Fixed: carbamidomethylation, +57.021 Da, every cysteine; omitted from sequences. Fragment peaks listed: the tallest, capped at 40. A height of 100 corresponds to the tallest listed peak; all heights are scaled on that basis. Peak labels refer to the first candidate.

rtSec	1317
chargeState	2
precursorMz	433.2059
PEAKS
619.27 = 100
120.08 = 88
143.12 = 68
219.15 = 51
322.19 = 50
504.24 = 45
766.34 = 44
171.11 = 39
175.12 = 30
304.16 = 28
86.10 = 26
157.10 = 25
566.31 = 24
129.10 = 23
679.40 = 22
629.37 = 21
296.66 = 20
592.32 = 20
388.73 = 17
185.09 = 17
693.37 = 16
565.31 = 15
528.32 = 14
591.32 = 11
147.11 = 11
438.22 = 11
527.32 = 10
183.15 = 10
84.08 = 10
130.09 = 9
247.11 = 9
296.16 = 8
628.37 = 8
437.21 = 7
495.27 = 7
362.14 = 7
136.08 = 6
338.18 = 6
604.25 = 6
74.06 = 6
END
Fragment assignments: 175.12 y1+ +R, 304.16 y2+ +E, 504.24 y4+ +AE, 619.27 y5+ +D, 766.34 y6+ +F, 219.15 a2+, 120.08 imm(F)
First choice: VFDAEER
Posterior probability: 0.98
Lower-ranked matches: none
Theoretical neutral mass: 864.3977 Da | Cleavages seen: 5 of 6 | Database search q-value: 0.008 | Observed mass: 864.397 Da

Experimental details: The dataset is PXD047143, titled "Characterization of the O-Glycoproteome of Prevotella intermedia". Sample organism: Prevotella intermedia ATCC 25611 = DSM 20706. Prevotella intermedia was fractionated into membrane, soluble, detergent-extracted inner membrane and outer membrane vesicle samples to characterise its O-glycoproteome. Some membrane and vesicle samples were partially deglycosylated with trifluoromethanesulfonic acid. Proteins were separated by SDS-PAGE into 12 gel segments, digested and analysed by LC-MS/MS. The sample: strain: ATCC 25611. Peptides were produced with trypsin as the protease. The spectra were recorded on Orbitrap Fusion Lumos.